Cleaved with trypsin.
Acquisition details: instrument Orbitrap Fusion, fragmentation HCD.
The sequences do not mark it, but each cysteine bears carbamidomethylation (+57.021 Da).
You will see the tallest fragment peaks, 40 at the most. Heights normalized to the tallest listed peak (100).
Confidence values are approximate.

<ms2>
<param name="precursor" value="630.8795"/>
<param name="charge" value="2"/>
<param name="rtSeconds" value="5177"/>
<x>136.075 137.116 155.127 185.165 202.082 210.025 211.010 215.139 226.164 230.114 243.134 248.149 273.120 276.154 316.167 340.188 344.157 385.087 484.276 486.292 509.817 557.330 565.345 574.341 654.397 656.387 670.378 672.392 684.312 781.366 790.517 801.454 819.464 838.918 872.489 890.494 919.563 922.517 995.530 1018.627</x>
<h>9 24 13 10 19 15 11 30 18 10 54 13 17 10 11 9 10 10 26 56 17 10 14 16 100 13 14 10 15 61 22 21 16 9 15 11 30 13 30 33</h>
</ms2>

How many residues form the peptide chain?
The peptide has 11 residues.

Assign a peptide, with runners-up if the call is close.
IEVEK[Label:13C(6)15N(2)]PFAIAK[Label:13C(6)15N(2)]
How sure: 99%

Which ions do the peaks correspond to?
y1-H2O = 137.116 | y1 = 155.127 | a2 = 215.139 | y2 = 226.164 | b2 = 243.134 | int(PFA) = 316.167 | y9(2+) = 509.817 | y10(2+) = 574.341 | y7 = 790.517 | y8 = 919.563 | b8 = 922.517 | y9 = 1018.627

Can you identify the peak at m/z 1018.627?
That's y9 at m/z 1018.627, in other words the last 9 residues (VEKPFAIAK), charge 1+.

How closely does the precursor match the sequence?
Against the calculated m/z of 630.8803, the error is -1.2 ppm.

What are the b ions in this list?
b2 and b8.